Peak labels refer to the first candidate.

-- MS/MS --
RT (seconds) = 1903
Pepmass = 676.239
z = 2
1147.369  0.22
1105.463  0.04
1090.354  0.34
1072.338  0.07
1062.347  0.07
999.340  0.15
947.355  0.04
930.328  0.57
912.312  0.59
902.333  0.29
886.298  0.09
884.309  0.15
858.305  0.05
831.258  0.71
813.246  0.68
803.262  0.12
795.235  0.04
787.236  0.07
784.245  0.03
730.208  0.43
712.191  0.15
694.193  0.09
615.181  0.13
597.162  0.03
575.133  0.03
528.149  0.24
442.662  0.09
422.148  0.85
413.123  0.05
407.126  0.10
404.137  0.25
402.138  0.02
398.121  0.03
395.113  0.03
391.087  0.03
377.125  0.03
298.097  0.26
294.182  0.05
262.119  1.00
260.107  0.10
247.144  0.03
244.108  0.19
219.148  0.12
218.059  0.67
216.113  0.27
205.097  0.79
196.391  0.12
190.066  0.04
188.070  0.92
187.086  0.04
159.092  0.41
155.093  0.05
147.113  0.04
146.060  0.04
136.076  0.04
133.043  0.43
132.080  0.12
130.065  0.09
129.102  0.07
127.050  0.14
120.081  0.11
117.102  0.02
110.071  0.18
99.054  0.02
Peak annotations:
m/z 205.097: y1
m/z 262.119: y2
m/z 422.148: y3
m/z 298.097: b2
m/z 413.123: b3
m/z 528.149: b4
m/z 615.181: b5
m/z 730.208: b6
m/z 831.258: b7
m/z 930.328: b8
m/z 1090.354: b9
m/z 1147.369: b10
m/z 187.086: y1-H2O
m/z 244.108: y2-H2O
m/z 404.137: y3-H2O
m/z 395.113: b3-H2O
m/z 712.191: b6-H2O
m/z 813.246: b7-H2O
m/z 407.126: b7-H2O++
m/z 912.312: b8-H2O
m/z 1072.338: b9-H2O
m/z 803.262: a7
m/z 902.333: a8
m/z 190.066: int(C(+57.02)G-CO)
m/z 218.059: int(C(+57.02)G)
m/z 260.107: int(VC(+57.02))
m/z 110.071: imm H
m/z 133.043: imm C(cam)
m/z 159.092: imm W
Possible peptides: {"HC(+57.02)DDSDTVC(+57.02)GW": "confident"}
PTMs: carbamidomethylation on C2 and carbamidomethylation on C9
Elemental formula: C53H74N16O22S2
Monoisotopic mass: 1350.4605 Da
Explained intensity: 75%
Bonds covered: 9 of 10
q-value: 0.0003
Protein match: Uncharacterized protein (SMACR_09183, A0A8S8ZJQ0)
Residues: 283-293
Protein's organism: Sordaria macrospora
Neutral mass: 1350.463 Da
Stretches of unproven order: H1-C2

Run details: The sample was taken from Sordaria macrospora. Recorded for this sample: strain: R19027 (wild type); genotype: wild type; genome: PRJNA391581; material: mycelium; time: 7 days; medium: BMM liquid medium; method: trypsin digestion, pH 8. Peptides were produced with trypsin as the protease.